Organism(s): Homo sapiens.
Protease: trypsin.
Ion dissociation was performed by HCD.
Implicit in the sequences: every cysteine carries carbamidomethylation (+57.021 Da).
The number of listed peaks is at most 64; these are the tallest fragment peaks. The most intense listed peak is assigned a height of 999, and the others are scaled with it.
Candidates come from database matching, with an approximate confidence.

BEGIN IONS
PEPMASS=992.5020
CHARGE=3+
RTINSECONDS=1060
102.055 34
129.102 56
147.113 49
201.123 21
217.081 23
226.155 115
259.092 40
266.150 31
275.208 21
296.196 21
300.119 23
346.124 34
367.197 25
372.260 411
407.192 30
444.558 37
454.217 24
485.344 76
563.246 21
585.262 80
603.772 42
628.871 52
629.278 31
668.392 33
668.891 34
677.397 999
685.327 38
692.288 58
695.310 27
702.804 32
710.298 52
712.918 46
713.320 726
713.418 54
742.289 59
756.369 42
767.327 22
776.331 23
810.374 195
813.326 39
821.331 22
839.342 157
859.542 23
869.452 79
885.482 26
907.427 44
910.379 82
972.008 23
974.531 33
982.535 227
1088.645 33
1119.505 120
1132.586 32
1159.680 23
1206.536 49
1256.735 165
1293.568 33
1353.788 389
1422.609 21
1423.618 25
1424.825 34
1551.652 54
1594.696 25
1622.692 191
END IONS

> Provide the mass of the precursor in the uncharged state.
Computed: 2974.484 Da. Method: (m/z − 1.00728) × 3.

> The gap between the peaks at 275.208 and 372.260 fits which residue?
Measured gap 97.052 versus residue mass 97.053: a match to proline (P).

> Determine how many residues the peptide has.
27 residues in total.

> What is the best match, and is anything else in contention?
1. [Acetyl]-AEGERQPPPDSSEEAPPATQNFIIPKK (99%)

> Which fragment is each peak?
102.055 = imm. E, 129.102 = y1-H2O, 147.113 = y1, 217.081 = internal-SE, 226.155 = internal-PK, 259.092 = internal-EE, 266.150 = internal-APP, 275.208 = y2, 300.119 = b3, 346.124 = internal-SEE, 367.197 = internal-PPAT, 372.260 = y3, 407.192 = internal-PPPD, 454.217 = b8++, 485.344 = y4, 585.262 = b5, 603.772 = b11++, 628.871 = y11++, 668.392 = y12-H2O++, 668.891 = y12-NH3++, 677.397 = y12++, 685.327 = a6, 695.310 = b6-H2O, 702.804 = b13-H2O++, 712.918 = y13++, 713.320 = b6, 713.418 = y13++ isotope, 767.327 = b14-H2O++, 776.331 = b14++, 810.374 = b7, 859.542 = y7, 885.482 = y16++, 907.427 = b8, 1088.645 = y9, 1119.505 = b10, 1159.680 = y10, 1206.536 = b11, 1256.735 = y11, 1293.568 = b12, 1353.788 = y12, 1422.609 = b13, 1423.618 = b13 isotope, 1424.825 = y13, 1551.652 = b14, 1594.696 = a15, 1622.692 = b15

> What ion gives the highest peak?
The annotation at m/z 677.397 is y12++, which stands for the last 12 residues (PPATQNFIIPKK), charge 2+.

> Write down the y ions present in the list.
y1, y2, y3, y4, y7, y9, y10, y11, y12, y13 and y16.

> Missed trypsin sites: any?
2, on the C-terminal side of R5 and K26.